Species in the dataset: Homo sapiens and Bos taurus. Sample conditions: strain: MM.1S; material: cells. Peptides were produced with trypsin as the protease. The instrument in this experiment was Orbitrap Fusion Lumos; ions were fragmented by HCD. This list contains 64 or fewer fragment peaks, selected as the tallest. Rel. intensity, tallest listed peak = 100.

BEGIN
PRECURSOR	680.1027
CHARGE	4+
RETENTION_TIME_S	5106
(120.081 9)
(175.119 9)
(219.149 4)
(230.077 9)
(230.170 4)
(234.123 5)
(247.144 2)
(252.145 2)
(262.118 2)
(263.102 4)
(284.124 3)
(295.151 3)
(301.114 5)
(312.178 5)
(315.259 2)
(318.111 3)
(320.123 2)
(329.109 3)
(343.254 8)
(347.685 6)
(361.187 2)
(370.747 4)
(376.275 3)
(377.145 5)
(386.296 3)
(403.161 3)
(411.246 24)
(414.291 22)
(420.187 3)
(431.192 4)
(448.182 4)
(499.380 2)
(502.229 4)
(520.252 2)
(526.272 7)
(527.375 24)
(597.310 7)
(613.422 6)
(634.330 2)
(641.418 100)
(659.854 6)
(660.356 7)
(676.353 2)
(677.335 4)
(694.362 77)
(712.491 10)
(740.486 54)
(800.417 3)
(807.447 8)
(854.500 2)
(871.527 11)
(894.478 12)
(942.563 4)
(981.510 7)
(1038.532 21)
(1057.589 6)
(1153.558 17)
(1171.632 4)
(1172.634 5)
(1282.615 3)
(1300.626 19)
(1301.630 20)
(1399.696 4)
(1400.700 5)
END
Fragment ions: {"immonium F": 120.081, "y1": 175.119, "internal-FV-CO": 219.149, "internal-DN": 230.077, "tag ion": 230.170, "internal-NF-CO": 234.123, "internal-FV": 247.144, "internal-NF": 262.118, "internal-FD": 263.102, "internal-PAD": 284.124, "y2-NH3": 295.151, "internal-ADN": 301.114, "y2": 312.178, "a1": 315.259, "internal-MAD": 318.111, "internal-FDG": 320.123, "b1": 343.254, "y6++": 347.685, "internal-NFV": 361.187, "internal-DNF": 377.145, "a2": 386.296, "y3": 411.246, "b2": 414.291, "internal-ADNF": 448.182, "a3": 499.380, "internal-PADVH": 520.252, "y4": 526.272, "b3": 527.375, "y5": 597.310, "a4": 613.422, "b4": 641.418, "y6-H2O": 676.353, "y6-NH3": 677.335, "y6": 694.362, "a5": 712.491, "b5": 740.486, "y7": 807.447, "b6-NH3": 854.500, "b6": 871.527, "y8": 894.478, "b7": 942.563, "y9": 981.510, "y10": 1038.532, "b8": 1057.589, "y11": 1153.558, "b9": 1171.632, "b9 isotope": 1172.634, "y12-H2O": 1282.615, "y12": 1300.626, "y12 isotope": 1301.630, "y13": 1399.696, "y13 isotope": 1400.700}
Candidate peptides:
1. [TMT6plex]-LALNVMADNFVFDGSSLPADVHR (almost certain, 99%)
Chemical formula: C118[13C]4H190N31[15N]O36S
Calculated mass: 2716.3846 Da
Bonds covered: 22 of 22
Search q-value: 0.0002
Taxon: Homo sapiens
Observed mass: 2716.382 Da